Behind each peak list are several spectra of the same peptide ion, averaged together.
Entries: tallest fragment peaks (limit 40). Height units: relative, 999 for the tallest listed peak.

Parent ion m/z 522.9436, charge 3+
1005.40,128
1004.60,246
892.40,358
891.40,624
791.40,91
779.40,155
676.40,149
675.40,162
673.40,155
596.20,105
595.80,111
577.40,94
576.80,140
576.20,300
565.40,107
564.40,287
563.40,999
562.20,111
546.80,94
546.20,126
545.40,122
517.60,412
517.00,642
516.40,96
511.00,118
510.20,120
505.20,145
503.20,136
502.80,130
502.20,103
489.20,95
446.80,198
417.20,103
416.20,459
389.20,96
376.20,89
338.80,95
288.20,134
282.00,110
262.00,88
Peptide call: IGEDFLTDLFQLR
Confidence: near certain, 99%
Alternative assignments: -
Modified residues: none
Elemental formula: C72H111N17O22
Calculated monoisotopic mass: 1565.8090 Da
Matched intensity: 58%
Bonds covered: 7 of 12
Order taken from the database: I1-F5, L12-R13
Matched peaks:
| m/z | ion |
|---|---|
| 288.20 | y2 |
| 416.20 | y3 |
| 563.40 | y4 |
| 791.40 | y6 |
| 562.20 | b5 |
| 675.40 | b6 |
| 891.40 | b8 |
| 1004.60 | b9 |
| 502.80 | b9^2 |
| 576.20 | b10^2 |
| 545.40 | y4-H2O |
| 546.20 | y4-NH3 |
| 517.00 | parent-H2O^3 |
| 417.20 | y3 isotope |
| 564.40 | y4 isotope |
| 1005.40 | b9 isotope |

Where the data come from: The sample was sourced from Danio rerio. Spectra were acquired by CID fragmentation. Fragment masses are of low resolution, good to about 0.5 m/z.